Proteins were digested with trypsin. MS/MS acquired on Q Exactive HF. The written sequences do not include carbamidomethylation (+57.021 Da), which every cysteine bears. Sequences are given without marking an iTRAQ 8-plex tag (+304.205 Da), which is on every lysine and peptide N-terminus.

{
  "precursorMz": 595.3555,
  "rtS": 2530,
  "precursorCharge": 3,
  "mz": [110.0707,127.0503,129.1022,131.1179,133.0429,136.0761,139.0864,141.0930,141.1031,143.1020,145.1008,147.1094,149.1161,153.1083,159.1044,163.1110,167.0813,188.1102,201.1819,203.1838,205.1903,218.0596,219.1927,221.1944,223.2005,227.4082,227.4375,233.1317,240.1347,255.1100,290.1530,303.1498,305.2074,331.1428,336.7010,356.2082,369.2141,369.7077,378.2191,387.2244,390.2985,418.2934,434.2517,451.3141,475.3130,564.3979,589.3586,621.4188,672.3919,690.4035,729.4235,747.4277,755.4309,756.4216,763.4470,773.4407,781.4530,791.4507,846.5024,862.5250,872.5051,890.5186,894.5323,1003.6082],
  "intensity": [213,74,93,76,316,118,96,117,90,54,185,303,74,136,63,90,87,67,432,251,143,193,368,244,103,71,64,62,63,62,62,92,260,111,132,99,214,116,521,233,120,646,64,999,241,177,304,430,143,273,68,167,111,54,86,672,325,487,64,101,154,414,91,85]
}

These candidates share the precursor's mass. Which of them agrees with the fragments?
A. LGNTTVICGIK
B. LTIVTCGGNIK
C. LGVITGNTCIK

Best fit: A

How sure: near certain
Explained peaks:
mz,ion
451.3141,y1
773.4407,b5-H2O
418.2934,b1
791.4507,b5
621.4188,y3
890.5186,b6
781.4530,y4
133.0429,immonium C(cam)
589.3586,b3
690.4035,b4
475.3130,b2
218.0596,int(CG)
564.3979,y2
872.5051,b6-H2O
672.3919,b4-H2O
390.2985,a1
331.1428,int(ICG)
862.5250,a6
894.5323,y5
1003.6082,b7